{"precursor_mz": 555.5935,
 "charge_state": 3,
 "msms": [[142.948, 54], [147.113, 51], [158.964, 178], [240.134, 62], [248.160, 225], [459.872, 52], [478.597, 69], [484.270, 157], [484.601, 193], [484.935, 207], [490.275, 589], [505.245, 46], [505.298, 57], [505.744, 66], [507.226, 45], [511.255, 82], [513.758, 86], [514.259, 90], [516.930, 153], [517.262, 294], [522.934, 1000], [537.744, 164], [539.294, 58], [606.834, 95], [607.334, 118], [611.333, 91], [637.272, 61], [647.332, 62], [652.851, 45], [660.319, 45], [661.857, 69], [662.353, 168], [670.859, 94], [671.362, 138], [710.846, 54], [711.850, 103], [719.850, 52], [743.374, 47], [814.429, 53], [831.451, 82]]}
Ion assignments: no assignments
Candidates: no confident match
Measured neutral mass: 1663.759 Da

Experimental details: The study covers Saccharomyces cerevisiae and Homo sapiens. Cells lysed in guanidine HCl, reduced, alkylated with chloroacetamide, trypsin digested, C18 desalted, Fe(III)-IMAC phosphopeptide enrichment; EASY-nLC 1200 C18 nanoLC, Orbitrap Fusion Lumos DDA with HCD and Orbitrap MS2. Sample details: extract: phosphopeptides (Fe(III)-IMAC enrichment). The mass spectrometer used for acquisition was Orbitrap Fusion Lumos.